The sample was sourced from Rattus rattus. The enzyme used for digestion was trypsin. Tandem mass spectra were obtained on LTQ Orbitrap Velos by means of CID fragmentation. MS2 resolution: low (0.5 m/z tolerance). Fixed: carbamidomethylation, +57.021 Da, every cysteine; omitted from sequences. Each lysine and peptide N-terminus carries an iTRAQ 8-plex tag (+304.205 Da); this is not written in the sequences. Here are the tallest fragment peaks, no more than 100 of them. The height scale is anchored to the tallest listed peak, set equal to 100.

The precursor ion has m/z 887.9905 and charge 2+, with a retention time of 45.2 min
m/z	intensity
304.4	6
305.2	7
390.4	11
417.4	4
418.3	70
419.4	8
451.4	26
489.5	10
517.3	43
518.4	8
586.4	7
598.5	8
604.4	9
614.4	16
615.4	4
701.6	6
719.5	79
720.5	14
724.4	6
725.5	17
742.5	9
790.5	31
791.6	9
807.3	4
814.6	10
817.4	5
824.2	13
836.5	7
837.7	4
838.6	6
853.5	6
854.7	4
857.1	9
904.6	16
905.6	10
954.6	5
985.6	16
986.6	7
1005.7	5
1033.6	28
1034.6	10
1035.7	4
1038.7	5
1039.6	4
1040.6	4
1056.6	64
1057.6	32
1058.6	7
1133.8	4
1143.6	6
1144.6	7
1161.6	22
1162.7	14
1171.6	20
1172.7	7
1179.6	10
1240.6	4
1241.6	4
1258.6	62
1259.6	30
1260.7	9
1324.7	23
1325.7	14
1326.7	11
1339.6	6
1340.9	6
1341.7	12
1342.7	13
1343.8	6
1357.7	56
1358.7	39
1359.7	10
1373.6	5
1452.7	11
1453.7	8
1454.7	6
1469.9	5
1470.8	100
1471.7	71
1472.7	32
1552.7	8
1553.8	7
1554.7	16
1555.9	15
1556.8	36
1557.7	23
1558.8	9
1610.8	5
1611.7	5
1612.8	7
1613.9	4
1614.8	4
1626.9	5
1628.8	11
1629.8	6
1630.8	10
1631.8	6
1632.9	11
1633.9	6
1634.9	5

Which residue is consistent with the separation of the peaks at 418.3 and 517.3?
The gap is 99.0, which matches valine (V), residue mass 99.1.

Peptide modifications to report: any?
No modification to report.

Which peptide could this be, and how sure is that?
LVSDANEQYK
Probability: 0.99

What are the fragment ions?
[(719.5, "b4"), (418.3, "b1"), (1056.6, "y6"), (1258.6, "y8"), (1357.7, "y9"), (517.3, "b2"), (1358.7, "y9+i"), (1057.6, "y6+i"), (790.5, "b5"), (1259.6, "y8+i"), (1033.6, "b7"), (451.4, "y1"), (1324.7, "b9"), (1161.6, "b8"), (1171.6, "y7"), (725.5, "y3-NH3"), (904.6, "b6"), (614.4, "y2"), (985.6, "y5"), (720.5, "b4+i"), (1162.7, "b8+i"), (1325.7, "b9+i"), (390.4, "a1"), (1034.6, "b7+i"), (905.6, "b6+i"), (489.5, "a2"), (604.4, "b3"), (742.5, "y3"), (791.6, "b5+i"), (419.4, "b1+i"), (518.4, "b2+i"), (1172.7, "y7+i"), (1144.6, "b8-NH3"), (986.6, "y5+i"), (853.5, "y4-H2O"), (1339.6, "y9-H2O"), (1143.6, "b8-H2O"), (701.6, "b4-H2O"), (724.4, "y3-H2O"), (1038.7, "y6-H2O"), (1240.6, "y8-H2O"), (615.4, "y2+i"), (854.7, "y4-H2O+i")]